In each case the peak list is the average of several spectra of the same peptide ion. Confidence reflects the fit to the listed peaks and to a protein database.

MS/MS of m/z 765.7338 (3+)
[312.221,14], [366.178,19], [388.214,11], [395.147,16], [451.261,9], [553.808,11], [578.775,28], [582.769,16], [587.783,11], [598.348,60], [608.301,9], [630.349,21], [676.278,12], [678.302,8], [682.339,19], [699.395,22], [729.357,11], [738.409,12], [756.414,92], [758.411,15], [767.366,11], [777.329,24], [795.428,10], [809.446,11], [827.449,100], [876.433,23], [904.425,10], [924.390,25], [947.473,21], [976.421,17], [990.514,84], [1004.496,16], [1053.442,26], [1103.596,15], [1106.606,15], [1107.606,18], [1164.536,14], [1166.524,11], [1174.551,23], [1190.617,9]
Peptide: VVLGSGDTFAGTSLYAGTPLGPSK
ID confidence: confident, 99%
Mods: none; Molecular formula: C103H163N25O34; Explained intensity: 58%; Backbone bonds with an ion: 13 of 23
Annotated peaks: 388.214 y4, 598.348 y6, 699.395 y7, 756.414 y8, 827.449 y9, 990.514 y10, 1103.596 y11, 1190.617 y12, 312.221 b3, 729.357 b8, 876.433 b9, 947.473 b10, 1004.496 b11, 738.409 y8-18, 809.446 y9-18, 1174.551 b13-18

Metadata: Sample from Zea mays. Fragmented by CID.